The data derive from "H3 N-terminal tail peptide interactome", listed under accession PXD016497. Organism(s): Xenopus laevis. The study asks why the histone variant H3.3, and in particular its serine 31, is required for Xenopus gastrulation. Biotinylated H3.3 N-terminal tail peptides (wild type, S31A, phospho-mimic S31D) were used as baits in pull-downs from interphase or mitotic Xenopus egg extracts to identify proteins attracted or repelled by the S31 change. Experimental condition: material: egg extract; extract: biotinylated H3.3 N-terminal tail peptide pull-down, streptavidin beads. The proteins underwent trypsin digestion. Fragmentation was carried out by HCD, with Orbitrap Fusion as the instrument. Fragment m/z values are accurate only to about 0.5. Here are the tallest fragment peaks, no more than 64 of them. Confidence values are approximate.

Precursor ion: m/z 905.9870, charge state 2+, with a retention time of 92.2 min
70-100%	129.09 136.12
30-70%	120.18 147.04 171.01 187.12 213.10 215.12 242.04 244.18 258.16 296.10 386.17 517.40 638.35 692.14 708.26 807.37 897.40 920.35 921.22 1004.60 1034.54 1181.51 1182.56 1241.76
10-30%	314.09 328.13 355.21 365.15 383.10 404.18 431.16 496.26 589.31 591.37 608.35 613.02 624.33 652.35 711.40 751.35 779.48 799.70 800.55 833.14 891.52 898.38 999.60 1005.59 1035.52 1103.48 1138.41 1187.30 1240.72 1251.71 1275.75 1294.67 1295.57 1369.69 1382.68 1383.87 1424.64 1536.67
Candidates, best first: {"(+42.01)-AVTQEHVLNFLLEQK": "firm, 99%"}
Modifications: acetylation on the N-terminus
Theoretical neutral mass: 1809.9625 Da
Explained intensity: 47%
Cleavages seen: 13 of 14
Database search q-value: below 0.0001
Source protein: Ankyrin repeat domain-containing protein SOWAHA (sowaha.S, A0A1L8GVB3)
Neutral mass: 1809.959 Da
Assignments: imm. F (120.18); y1-H2O (129.09); y1 (147.04); b2 (213.10); y2-NH3 (258.16); b3-H2O (296.10); b3 (314.09); y3-H2O (386.17); y3 (404.18); y4 (517.40); b10++ (591.37); b6 (708.26); b7 (807.37); b14++ (833.14); y7 (891.52); b8 (920.35); y8 (1004.60); y8 isotope (1005.59); b9 (1034.54); b9 isotope (1035.52); y9 (1103.48); b10 (1181.51); y10 (1240.72); b11 (1294.67); b11 isotope (1295.57); y11 (1369.69); b13 (1536.67)